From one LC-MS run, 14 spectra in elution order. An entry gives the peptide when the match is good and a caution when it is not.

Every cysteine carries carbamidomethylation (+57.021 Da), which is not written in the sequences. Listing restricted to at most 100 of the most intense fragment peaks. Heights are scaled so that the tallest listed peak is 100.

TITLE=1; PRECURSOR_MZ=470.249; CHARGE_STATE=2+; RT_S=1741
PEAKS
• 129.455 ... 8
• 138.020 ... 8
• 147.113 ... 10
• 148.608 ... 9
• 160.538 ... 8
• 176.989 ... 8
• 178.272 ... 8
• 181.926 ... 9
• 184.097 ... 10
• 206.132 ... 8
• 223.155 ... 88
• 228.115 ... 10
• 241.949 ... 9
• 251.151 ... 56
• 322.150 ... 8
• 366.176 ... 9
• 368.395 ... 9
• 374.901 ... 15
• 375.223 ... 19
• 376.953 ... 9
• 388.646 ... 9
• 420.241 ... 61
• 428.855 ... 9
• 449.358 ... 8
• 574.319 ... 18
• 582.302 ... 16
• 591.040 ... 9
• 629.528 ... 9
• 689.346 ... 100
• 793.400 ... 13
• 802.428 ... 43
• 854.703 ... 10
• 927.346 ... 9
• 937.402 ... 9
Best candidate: HIDAGAK[+100.0160]K [95%]; else HIDAGAKK[+100.0160] [5%]
Same sequence; the site is what is uncertain.
Mods: succinylation on K7
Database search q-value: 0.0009
Measured neutral mass: 938.483 Da
Matched peaks under the best match:
147.113: y1+
223.155: a2+
251.151: b2+
366.176: b3+
375.223: y2+
574.319: y5+
689.346: y6+
802.428: y7+

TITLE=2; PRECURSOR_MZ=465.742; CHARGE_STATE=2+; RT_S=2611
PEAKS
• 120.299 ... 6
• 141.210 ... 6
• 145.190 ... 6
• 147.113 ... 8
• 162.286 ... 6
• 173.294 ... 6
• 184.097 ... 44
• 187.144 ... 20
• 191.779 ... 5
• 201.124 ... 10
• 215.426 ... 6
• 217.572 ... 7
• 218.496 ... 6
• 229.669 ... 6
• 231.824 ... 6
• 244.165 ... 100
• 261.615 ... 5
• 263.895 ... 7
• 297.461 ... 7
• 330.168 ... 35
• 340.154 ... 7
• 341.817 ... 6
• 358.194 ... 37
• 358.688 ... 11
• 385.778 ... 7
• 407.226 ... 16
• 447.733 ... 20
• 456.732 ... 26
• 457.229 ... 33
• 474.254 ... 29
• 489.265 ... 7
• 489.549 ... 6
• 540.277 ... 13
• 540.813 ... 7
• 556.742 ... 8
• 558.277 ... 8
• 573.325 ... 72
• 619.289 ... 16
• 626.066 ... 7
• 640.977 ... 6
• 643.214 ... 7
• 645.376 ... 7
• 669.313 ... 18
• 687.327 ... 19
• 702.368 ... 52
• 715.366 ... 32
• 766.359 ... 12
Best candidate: K[+100.0160]EVTEPK [99%]
Mods: succinylation on K1
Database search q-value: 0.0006
Measured neutral mass: 929.469 Da
Matched peaks:
147.113: y1+
201.124: a1+
244.165: y2+
330.168: a2+
340.154: b2-H2O+
456.732: prec-H2O++
457.229: b3+
474.254: y4+
558.277: b4+
573.325: y5+
669.313: b5-H2O+
687.327: b5+
702.368: y6+
766.359: b6-H2O+

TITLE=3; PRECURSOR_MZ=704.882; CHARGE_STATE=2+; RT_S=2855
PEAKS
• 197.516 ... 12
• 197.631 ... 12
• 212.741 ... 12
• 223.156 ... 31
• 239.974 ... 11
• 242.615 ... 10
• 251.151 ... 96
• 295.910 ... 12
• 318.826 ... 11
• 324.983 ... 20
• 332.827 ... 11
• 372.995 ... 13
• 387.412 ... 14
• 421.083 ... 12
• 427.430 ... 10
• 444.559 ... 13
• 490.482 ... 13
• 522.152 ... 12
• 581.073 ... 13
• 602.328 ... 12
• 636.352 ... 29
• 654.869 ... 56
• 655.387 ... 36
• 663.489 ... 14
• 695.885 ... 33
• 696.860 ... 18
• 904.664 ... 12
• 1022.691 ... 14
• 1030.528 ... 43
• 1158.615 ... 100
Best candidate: HLKEQLEK[+100.0160]QR [90%]
Mods: succinylation on K8
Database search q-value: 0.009
Measured neutral mass: 1407.749 Da
Matched peaks:
223.156: a2+
251.151: b2+
636.352: b5+
695.885: prec-H2O++
1030.528: y7+
1158.615: y8+

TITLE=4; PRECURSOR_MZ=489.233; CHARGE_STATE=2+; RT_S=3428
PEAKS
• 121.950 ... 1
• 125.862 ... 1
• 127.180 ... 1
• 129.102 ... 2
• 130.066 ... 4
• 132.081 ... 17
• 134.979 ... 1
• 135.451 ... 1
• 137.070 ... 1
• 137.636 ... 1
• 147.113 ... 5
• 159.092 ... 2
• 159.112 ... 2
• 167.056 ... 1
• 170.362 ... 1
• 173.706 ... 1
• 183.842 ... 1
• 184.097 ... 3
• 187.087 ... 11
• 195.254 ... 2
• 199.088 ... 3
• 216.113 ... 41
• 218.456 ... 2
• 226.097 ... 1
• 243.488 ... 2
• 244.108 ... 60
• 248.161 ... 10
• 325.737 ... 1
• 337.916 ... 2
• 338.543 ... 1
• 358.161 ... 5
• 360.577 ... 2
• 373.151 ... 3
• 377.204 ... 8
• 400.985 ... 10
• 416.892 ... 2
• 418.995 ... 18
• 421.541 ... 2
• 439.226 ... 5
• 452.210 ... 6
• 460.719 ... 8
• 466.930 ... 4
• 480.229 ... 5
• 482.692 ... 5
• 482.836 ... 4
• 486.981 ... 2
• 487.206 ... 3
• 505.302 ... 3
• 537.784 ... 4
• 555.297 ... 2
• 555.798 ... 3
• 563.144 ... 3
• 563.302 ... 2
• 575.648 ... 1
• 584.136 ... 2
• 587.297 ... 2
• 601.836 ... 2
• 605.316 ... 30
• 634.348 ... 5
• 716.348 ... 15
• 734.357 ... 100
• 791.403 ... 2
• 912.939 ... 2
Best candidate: GWEK[+100.0160]ETK [99%]
Mods: succinylation on K4
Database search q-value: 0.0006
Measured neutral mass: 976.451 Da
Matched peaks:
129.102: y1-H2O+
147.113: y1+
159.092: imm(W)
216.113: a2+
226.097: b2-H2O+
244.108: b2+
248.161: y2+
358.161: int(EK[+100.0160])
373.151: b3+
377.204: y3+
452.210: y6-NH3++
460.719: y6++
480.229: prec-H2O++
487.206: int(EK[+100.0160]E)
605.316: y4+
716.348: y5-H2O+
734.357: y5+

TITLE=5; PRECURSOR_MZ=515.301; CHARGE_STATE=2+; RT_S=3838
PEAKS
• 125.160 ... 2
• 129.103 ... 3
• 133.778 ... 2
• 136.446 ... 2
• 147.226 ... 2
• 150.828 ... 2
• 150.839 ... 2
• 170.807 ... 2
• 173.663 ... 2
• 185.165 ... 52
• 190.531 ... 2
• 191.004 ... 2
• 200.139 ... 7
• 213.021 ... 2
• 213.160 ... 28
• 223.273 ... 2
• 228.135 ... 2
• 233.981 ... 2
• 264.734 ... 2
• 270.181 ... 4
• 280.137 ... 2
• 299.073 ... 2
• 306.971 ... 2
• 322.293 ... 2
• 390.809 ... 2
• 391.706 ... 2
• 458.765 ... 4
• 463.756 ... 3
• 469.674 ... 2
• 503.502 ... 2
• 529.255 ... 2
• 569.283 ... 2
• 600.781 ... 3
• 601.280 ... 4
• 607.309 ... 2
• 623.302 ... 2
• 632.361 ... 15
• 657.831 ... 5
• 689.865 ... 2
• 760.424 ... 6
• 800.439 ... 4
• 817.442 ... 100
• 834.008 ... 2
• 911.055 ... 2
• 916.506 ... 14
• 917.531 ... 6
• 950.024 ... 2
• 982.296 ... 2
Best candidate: LVGQGK[+100.0160]SLK [55%]; else LVGQGKSLK[+100.0160] [45%]
Same sequence; the site is what is uncertain.
Measured neutral mass: 1028.587 Da
Matched peaks under the best match:
129.103: y1-H2O+
185.165: a2+
213.160: b2+
270.181: b3+
632.361: y5+
760.424: y6+
817.442: y7+
916.506: y8+

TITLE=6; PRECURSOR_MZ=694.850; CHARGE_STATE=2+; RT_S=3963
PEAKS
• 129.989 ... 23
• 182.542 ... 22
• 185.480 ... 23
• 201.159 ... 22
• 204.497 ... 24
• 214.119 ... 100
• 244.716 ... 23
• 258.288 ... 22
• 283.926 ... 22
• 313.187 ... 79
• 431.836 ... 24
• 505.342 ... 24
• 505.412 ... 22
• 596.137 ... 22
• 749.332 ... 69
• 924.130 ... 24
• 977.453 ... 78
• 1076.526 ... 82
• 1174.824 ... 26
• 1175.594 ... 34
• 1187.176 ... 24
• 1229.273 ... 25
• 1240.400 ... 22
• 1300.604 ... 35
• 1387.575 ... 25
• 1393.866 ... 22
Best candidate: VNVVK[+100.0160]EDEASAK [90%]
Mods: succinylation on K5
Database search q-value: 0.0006
Measured neutral mass: 1387.685 Da
Matched peaks:
214.119: b2+
313.187: b3+
749.332: y7+
977.453: y8+
1076.526: y9+
1175.594: y10+

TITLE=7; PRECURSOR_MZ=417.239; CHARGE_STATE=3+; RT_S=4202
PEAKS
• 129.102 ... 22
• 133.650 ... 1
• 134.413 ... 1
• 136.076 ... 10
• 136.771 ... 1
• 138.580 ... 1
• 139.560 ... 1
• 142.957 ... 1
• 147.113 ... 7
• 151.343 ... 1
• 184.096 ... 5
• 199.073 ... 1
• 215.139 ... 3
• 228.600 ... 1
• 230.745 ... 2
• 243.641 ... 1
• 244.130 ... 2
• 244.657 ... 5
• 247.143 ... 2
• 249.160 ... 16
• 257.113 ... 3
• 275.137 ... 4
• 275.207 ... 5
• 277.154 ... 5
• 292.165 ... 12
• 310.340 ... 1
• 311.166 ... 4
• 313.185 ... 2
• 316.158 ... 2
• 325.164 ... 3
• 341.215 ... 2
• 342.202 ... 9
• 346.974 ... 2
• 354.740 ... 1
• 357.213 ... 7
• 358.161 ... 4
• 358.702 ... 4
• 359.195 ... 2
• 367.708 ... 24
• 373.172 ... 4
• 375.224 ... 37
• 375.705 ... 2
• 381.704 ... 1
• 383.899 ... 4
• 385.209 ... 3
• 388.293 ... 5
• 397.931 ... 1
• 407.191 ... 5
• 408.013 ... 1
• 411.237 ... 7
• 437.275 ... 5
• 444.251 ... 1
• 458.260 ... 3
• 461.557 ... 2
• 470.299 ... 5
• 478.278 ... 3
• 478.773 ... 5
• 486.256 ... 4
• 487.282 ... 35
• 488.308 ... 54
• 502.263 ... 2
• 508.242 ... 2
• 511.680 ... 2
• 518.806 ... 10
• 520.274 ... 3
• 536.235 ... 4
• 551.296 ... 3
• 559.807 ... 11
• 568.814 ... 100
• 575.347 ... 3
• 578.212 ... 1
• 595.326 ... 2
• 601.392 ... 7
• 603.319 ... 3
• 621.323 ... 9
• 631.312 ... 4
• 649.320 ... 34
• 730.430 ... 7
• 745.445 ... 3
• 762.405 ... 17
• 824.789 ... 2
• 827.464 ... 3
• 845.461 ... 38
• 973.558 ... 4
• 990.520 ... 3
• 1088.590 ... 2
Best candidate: LYKDEIIK[+100.0160]K [99%]
Mods: succinylation on K8
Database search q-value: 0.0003
Measured neutral mass: 1248.695 Da
Matched peaks:
129.102: y1-H2O+
136.076: imm(Y)
147.113: y1+
244.130: int(KD)
244.657: y3++
249.160: a2+
277.154: b2+
292.165: int(YK)
316.158: b5-H2O++
325.164: b5++
342.202: int(IK[+100.0160])
357.213: y2-H2O+
358.161: int(DEI)
373.172: int(KDE)
375.224: y2+
381.704: b6++
407.191: int(YKD)
411.237: prec-H2O+++
470.299: y3-H2O+
478.278: y7-H2O++
478.773: y7-NH3++
486.256: int(KDEI)
487.282: y7++
488.308: y3+
502.263: b4-H2O+
520.274: b4+
536.235: int(YKDE)
559.807: y8-H2O++
568.814: y8++
601.392: y4+
621.323: a5+
631.312: b5-H2O+
649.320: b5+
730.430: y5+
762.405: b6+
845.461: y6+
973.558: y7+

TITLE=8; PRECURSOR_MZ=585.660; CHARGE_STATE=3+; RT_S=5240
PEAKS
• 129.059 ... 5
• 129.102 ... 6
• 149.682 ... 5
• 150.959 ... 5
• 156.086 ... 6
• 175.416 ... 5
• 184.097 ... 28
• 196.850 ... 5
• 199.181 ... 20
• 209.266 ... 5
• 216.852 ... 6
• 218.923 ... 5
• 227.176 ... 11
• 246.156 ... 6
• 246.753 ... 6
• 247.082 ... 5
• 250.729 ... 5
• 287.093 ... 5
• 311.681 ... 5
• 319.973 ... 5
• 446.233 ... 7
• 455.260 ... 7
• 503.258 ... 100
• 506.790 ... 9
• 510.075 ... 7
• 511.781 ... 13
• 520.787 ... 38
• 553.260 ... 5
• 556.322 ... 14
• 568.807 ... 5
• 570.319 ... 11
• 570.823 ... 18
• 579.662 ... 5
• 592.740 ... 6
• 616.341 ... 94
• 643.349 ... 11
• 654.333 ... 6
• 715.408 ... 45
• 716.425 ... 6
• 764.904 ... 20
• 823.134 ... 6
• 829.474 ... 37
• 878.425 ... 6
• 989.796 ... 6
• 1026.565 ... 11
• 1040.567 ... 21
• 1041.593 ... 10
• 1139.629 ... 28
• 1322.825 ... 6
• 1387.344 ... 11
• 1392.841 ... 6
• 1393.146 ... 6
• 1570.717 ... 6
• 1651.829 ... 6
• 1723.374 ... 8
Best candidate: LIKDPTSGK[+100.0160]VIGAEAR [90%]
Mods: succinylation on K9
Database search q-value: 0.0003
Measured neutral mass: 1753.958 Da
Matched peaks:
199.181: a2+
227.176: b2+
246.156: y2+
446.233: y4+
503.258: y5+
511.781: b9-H2O++
520.787: b9++
570.319: b10++
579.662: prec-H2O+++
616.341: y6+
643.349: y12++
715.408: y7+
764.904: y14++
1040.567: b9+
1139.629: b10+

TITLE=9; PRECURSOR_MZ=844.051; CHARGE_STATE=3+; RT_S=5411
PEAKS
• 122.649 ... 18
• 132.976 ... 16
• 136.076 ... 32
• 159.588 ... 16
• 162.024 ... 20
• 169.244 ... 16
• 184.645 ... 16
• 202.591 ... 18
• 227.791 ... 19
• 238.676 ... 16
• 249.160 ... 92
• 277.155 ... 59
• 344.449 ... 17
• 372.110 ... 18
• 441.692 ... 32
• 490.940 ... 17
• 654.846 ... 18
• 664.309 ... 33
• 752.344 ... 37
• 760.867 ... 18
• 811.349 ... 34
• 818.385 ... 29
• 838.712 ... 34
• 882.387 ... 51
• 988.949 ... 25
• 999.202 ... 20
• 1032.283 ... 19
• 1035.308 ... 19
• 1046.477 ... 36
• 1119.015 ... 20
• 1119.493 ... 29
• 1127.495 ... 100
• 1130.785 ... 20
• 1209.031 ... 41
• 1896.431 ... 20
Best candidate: IYYNELK[+100.0160]HGSNTQAM[+15.9949]IDNM[+15.9949]R [90%]
Mods: succinylation on K7, oxidation on M15 and oxidation on M19
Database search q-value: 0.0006
Measured neutral mass: 2529.131 Da
Matched peaks:
136.076: imm(Y)
249.160: a2+
277.155: b2+
441.692: y7++
664.309: y5+
752.344: b12-NH3++
760.867: b12++
811.349: y6+
818.385: y7-CH4SO+
882.387: y7+
988.949: y16++
1127.495: y18++
1209.031: y19++

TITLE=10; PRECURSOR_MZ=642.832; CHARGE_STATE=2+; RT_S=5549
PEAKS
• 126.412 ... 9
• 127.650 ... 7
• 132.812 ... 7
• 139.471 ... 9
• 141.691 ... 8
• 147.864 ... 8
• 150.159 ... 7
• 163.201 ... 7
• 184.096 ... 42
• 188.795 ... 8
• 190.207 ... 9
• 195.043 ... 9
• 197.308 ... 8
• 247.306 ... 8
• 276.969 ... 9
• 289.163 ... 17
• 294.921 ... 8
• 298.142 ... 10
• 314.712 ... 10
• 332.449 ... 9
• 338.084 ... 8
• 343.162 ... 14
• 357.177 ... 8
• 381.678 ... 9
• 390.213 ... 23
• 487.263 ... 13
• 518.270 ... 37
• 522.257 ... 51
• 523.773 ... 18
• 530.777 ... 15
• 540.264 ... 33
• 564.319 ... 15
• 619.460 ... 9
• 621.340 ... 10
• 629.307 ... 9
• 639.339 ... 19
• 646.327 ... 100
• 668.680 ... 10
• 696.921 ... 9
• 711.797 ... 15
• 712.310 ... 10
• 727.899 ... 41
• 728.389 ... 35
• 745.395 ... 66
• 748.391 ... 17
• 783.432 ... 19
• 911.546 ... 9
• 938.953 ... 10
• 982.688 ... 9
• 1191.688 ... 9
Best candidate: [-17.0265]-QLSK[+100.0160]VQQTGGR [99%]
Mods: cyclisation to pyroglutamate on the N-terminus and succinylation on K4
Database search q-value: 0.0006
Measured neutral mass: 1283.649 Da
Matched peaks:
289.163: y3+
390.213: y4+
487.263: y8++
518.270: y5+
522.257: b4-H2O+
530.777: y9++
540.264: b4+
629.307: y6-NH3+
639.339: b5+
646.327: y6+
745.395: y7+

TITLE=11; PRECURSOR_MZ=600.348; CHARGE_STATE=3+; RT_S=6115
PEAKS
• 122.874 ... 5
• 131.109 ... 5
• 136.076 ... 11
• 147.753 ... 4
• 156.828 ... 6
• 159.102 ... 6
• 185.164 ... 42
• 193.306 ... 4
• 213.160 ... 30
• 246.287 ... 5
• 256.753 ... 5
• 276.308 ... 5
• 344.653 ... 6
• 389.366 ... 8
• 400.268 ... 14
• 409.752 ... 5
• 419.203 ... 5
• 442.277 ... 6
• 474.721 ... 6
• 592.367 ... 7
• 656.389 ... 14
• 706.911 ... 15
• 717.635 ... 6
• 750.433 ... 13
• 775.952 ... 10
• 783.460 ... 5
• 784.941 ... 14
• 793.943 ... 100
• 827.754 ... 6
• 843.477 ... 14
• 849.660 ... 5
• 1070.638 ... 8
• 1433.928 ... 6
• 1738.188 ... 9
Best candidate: IVSSTGALSLK[+100.0160]EIPKR [98%]
Mods: succinylation on K11
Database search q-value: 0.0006
Measured neutral mass: 1798.022 Da
Matched peaks:
185.164: a2+
213.160: b2+
400.268: y3+
592.367: y9++
656.389: y11++
706.911: y12++
750.433: y13++
784.941: y14-H2O++
793.943: y14++
843.477: y15++
1070.638: y8+

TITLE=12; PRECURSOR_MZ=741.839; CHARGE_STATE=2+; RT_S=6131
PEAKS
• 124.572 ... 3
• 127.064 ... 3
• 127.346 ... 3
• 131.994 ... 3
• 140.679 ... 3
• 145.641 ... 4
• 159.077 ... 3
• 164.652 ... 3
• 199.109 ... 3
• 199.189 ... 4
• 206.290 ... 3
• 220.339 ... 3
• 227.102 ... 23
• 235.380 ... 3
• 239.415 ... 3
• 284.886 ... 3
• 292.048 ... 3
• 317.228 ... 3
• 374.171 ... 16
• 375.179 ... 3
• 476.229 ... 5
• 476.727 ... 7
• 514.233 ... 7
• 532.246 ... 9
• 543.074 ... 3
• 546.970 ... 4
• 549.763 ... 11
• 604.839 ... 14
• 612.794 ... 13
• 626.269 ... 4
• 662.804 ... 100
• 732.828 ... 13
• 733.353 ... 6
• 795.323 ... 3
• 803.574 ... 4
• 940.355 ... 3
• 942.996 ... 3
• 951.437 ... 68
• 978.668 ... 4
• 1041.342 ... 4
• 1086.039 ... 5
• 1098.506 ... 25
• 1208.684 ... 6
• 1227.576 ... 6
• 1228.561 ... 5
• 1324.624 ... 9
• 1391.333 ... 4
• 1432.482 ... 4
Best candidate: GTPEFPK[+100.0160]CGFSR [90%]
Mods: succinylation on K7
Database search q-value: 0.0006
Measured neutral mass: 1481.663 Da
Matched peaks:
159.077: b2+
199.109: int(TP)
227.102: int(PE)
374.171: int(PEF)
476.229: y7++
514.233: b5-H2O+
532.246: b5+
549.763: y8++
626.269: y5+
662.804: y10++
732.828: prec-H2O++
951.437: y7+
1098.506: y8+
1324.624: y10+

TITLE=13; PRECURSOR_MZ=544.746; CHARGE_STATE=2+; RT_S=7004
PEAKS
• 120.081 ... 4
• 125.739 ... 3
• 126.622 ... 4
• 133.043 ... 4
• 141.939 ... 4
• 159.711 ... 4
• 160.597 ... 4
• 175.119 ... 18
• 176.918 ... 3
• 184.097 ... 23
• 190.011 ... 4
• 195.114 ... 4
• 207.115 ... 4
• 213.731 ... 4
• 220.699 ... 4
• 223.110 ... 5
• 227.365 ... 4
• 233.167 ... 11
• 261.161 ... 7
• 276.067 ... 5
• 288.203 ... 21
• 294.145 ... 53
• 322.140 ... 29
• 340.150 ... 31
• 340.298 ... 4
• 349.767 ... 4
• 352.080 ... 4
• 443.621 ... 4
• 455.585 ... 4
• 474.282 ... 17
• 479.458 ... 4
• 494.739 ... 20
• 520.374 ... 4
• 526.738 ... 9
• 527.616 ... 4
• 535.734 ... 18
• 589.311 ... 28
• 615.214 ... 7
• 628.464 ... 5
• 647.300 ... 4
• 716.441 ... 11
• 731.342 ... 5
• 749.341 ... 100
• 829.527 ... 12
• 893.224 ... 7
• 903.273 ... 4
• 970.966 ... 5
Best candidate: [-17.0265]-QK[+100.0160]CDWLR [99%]
Mods: cyclisation to pyroglutamate on the N-terminus and succinylation on K2
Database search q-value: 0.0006
Measured neutral mass: 1087.477 Da
Matched peaks:
133.043: imm(C(cam))
175.119: y1+
276.067: int(CD)
288.203: y2+
322.140: b2-H2O+
340.150: b2+
474.282: y3+
589.311: y4+
615.214: b4+
749.341: y5+

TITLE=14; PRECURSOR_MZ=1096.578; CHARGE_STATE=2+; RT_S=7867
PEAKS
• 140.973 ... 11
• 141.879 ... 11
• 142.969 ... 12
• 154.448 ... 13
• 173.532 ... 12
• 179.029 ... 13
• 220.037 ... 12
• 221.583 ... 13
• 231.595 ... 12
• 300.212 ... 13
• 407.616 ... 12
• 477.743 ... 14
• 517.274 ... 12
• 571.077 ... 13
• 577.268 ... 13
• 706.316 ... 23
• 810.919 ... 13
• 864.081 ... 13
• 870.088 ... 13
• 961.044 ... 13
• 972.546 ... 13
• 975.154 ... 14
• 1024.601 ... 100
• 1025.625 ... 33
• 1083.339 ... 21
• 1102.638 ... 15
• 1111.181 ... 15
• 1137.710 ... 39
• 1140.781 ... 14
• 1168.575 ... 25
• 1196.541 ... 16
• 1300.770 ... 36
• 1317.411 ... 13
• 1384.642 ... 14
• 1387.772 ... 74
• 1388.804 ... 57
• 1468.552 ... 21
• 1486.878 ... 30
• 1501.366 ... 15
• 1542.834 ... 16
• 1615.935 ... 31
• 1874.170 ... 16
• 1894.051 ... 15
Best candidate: GFSGK[+100.0160]EVSYIPLLAIDASPK [90%]
Mods: succinylation on K5
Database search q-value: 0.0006
Measured neutral mass: 2191.141 Da
Matched peaks:
517.274: y5+
577.268: b5+
706.316: b6+
1024.601: y10+
1137.710: y11+
1168.575: b10+
1300.770: y12+
1387.772: y13+
1486.878: y14+
1615.935: y15+

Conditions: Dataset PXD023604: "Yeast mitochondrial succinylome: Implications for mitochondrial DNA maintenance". The analysed material came from Saccharomyces cerevisiae. Sample details: material: mitochondria (mitoplasts); genotype: wild type; extract: anti-succinyllysine enrichment. The peptides come from proteins digested with trypsin. MS/MS on LTQ Orbitrap Elite, fragmentation by HCD.